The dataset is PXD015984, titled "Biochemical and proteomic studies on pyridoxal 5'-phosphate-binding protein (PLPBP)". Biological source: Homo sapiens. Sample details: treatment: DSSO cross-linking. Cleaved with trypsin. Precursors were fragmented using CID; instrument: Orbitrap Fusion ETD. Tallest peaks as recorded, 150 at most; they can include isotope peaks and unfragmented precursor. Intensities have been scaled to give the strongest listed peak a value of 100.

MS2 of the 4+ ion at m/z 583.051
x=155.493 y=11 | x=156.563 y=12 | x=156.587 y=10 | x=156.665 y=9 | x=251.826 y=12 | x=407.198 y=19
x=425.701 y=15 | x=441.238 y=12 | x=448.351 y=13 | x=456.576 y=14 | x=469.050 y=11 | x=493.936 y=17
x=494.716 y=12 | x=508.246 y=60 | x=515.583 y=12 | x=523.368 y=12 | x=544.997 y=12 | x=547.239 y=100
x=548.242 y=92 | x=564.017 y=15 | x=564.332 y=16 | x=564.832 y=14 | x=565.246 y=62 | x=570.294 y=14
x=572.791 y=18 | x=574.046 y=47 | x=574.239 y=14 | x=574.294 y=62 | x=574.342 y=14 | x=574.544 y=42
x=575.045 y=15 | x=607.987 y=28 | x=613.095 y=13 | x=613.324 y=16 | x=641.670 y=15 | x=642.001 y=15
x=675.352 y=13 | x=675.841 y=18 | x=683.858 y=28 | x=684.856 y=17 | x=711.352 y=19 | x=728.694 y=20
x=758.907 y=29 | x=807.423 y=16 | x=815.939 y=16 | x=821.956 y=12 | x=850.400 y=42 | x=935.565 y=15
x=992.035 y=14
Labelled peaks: {"407.198": "y3", "425.701": "y7++", "508.246": "y4", "570.294": "b11++", "675.352": "b13-NH3++", "683.858": "b13++", "758.907": "y13++", "807.423": "y14-NH3++", "815.939": "y14++", "850.400": "y7"}
Leading candidate: QGVDADINGLRQVLDNLTMEK (90%)
PTMs: none
Calculated monoisotopic mass: 2328.1744 Da
Explained intensity: 22%
Bond coverage: 7 of 20
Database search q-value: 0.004
Protein match: Keratin, type I cytoskeletal 9 (KRT9, P35527)
Protein positions: 251-271
Species: Homo sapiens
Observed mass: 2328.175 Da
Order not shown by the fragments: Q1-I7, G9-R11, Q12-V13, D15-L17, M19-K21